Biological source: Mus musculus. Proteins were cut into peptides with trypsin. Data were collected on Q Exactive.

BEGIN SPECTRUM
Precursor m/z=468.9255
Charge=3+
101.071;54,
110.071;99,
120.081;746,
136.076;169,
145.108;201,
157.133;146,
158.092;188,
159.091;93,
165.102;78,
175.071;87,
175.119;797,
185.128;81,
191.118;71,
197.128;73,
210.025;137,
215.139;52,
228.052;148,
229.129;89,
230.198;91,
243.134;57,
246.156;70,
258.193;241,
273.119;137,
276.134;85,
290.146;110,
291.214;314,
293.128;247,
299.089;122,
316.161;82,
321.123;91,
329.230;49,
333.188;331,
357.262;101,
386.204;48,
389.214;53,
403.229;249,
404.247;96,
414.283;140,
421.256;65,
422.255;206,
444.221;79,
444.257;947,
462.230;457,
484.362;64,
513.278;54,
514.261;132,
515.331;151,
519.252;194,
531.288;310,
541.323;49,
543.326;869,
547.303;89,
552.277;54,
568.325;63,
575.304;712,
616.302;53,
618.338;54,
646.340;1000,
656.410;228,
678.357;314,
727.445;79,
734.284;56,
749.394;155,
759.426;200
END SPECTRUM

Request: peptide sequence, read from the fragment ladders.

Precursor neutral mass is 1403.755 Da (m/z 468.9255, charge state 3+).

In the y series, reading runs from the C-terminus and begins at water plus a proton (19.018):
y1 175.119: +156.101 = R
y2 246.156: +71.037 = A
y3 333.188: +87.032 = S
y4 462.230: +129.042 = E
End of the y ladder to MH+: 942.53 = residues left unassigned

Here is the b series, read from the N-terminus and starting from a proton (1.007):
b1 258.193: +257.186 = L/I with the terminal +144.10
b2 329.230: +71.037 = A
b3 444.257: +115.027 = D
b5 646.340: +202.083 = tentatively A + M, or T + T, order unknown
b6 759.426: +113.086 = L/I

Joining the ladders at b 759.426 and y 462.230: 184.11 = tentatively A + L/I, order unknown

Reading, N- to C-terminus: (itraq4)-LAD{202.083}L{184.11}ESAR (unresolved stretches are given as masses). L stands for leucine or isoleucine, which have the same mass.

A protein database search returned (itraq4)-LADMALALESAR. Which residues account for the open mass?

202.083 = MA (calculated 202.078)
184.11 = AL (calculated 184.121)
Peptide mass: 1403.756 Da (calculated).

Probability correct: 0.99
Annotation:
  145.11 intact tag
  157.13 int. AL-CO
  158.09 y1-NH3+
  175.12 y1+
  185.13 int. AL
  215.14 int. LE-CO
  229.13 y2-NH3+
  230.20 a1+
  243.13 int. LE
  246.16 y2+
  258.19 b1+
  316.16 y3-NH3+
  329.23 b2+
  333.19 y3+
  444.22 y4-H2O+
  444.26 b3+
  462.23 y4+
  618.34 a5+
  646.34 b5+
  759.43 b6+